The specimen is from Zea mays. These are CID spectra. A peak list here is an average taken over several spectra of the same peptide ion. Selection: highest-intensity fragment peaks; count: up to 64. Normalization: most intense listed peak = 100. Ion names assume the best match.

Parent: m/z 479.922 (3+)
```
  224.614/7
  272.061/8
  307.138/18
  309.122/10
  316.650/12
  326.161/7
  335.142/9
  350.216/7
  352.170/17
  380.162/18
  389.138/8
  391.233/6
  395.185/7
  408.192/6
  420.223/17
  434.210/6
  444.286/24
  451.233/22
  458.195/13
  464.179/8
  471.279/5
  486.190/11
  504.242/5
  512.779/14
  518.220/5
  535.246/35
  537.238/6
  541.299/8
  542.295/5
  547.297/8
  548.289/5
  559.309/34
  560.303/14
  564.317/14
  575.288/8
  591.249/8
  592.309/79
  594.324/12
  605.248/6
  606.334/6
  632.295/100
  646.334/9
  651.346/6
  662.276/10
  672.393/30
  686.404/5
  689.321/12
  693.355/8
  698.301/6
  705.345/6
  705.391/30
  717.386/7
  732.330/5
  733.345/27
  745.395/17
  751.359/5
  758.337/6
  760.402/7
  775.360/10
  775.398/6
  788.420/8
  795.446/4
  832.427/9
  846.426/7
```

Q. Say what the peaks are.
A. y2+ +C(cam)K (307.138); y3+ +I (420.223); y4+ +D (535.246); y5+ +P (632.295); y5++ (316.650); y6+ +T (733.345); y7+ +I (846.426); b4+ (380.162); b6+ +VI (592.309); b7+ +I (705.391); y4-NH3+ (518.220); b6-NH3+ (575.288); b8-H2O+ (788.420); a4+ (352.170); a6+ (564.317); internal GNH (309.122); internal PDI (326.161); internal HVI (350.216); internal DIC(cam) (389.138); internal GNHV (408.192); internal PDIC(cam) (486.190)

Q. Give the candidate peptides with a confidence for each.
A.
1) AGNHVIITPDIC(cam)K [secure]

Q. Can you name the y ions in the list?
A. y2, y3, y4, y5, y6 and y7.

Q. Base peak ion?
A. m/z 632.295 represents y5+, namely the last 5 residues (PDICK), charge 1+.

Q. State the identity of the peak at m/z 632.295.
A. Identity of m/z 632.295: y5+ - the last 5 residues (PDICK), charge 1+.

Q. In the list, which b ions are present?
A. b4, b6 and b7.